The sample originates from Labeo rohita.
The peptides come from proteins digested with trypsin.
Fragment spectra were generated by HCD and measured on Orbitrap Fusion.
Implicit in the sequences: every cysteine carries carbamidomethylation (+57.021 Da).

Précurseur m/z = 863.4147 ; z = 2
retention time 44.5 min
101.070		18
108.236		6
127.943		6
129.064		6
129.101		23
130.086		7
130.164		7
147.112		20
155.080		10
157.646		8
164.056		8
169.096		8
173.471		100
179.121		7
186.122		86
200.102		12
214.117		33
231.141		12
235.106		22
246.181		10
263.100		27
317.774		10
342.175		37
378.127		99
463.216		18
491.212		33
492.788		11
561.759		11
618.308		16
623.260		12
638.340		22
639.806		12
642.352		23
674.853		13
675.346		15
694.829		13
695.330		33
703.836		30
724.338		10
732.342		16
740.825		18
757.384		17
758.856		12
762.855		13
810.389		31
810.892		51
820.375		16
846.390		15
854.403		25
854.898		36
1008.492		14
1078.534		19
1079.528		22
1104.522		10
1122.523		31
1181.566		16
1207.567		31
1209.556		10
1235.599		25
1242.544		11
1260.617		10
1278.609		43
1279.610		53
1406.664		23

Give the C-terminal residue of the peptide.
Lysine, written K.

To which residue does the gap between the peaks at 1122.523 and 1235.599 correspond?
Observed difference: 113.076. Matching residue: leucine or isoleucine (L/I). Residue mass: 113.084.

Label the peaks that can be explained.
y1 +K = 147.112, y2 +V = 246.181, y6 = 642.352, y7 +D = 757.384, y9 +NH = 1008.492, y10 +N = 1122.523, y10^2 = 561.759, y11 +I = 1235.599, y11^2 = 618.308, y12^2 +I = 674.853, b2 +DF = 263.100, b3 +D = 378.127, b4 +I = 491.212, b11 = 1242.544, b13^2 +HT = 740.825, y1-H2O = 129.101, y1-NH3 = 130.086, y10-H2O = 1104.522, a2 = 235.106, a4 = 463.216, parent-H2O^2 = 854.403, parent-NH3^2 = 854.898, internal INN = 342.175

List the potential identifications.
DFDIINNHDGTHTVK
How sure: high, 99%

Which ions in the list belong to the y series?
y1, y2, y6, y7, y9, y10, y11 and y12.

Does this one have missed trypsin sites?
No site was missed.

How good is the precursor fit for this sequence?
The calculated value is m/z 863.4132, and the resulting error is +1.8 ppm.

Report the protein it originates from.
Filamin-A-like isoform X2 (ROHU_022969, A0A498MUQ8), residues 898 to 912; the same sequence is also encoded elsewhere (other genes: 1).